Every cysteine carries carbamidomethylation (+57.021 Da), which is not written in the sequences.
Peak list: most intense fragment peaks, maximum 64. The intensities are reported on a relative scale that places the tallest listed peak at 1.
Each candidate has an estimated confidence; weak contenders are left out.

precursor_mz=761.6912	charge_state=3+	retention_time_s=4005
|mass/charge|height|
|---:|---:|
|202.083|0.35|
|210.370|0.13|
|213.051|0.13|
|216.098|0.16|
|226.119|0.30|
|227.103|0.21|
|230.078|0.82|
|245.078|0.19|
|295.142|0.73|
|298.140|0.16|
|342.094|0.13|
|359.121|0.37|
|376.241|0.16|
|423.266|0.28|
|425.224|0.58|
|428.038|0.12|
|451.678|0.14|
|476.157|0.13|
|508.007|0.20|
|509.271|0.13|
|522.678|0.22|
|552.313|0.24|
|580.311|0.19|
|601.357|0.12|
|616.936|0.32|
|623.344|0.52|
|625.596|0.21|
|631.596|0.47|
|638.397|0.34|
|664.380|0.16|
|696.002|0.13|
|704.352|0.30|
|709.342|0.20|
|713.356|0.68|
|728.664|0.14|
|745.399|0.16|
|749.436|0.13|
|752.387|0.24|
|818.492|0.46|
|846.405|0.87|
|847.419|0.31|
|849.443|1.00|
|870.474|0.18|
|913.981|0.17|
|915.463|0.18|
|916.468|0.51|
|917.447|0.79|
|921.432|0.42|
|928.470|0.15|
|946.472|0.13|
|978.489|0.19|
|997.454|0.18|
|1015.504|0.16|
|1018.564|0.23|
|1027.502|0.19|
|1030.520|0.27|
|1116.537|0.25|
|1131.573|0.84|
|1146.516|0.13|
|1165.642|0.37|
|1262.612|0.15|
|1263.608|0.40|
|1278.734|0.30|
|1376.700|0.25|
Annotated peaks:
230.078,b2+
916.468,y7+
818.492,y7-H3PO4+
1263.608,y10+
359.121,b3+
1165.642,y10-H3PO4+
202.083,a2+
638.397,y5+
1278.734,y11-H3PO4+
1376.700,y11+
1116.537,y9+
1018.564,y9-H3PO4+
1027.502,y18++
870.474,y16-H3PO4++
913.981,y17-H3PO4++
745.399,y12++
298.140,int AEP
342.094,b3-NH3+
213.051,b2-NH3+
Top hit: NDESSSSSIIFAEPT(+79.97)PEK(+4.03)EK(+4.03) 90%
Intensity explained: 30%
Organism: Homo sapiens
Neutral mass: 2282.052 Da

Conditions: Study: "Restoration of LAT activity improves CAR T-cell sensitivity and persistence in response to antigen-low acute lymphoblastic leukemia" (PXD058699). Sample source (organism): Homo sapiens. Experimental condition: strain: Jurkat (CD22BBz CAR clone) co-incubated with NALM6; material: cells; time: 15 min co-incubation; extract: phosphopeptides (TiO2 and Fe-NTA enrichment); fraction: high pH fraction 11. The peptides come from proteins digested with trypsin. Fragmentation by HCD; spectra measured on Q Exactive HF-X.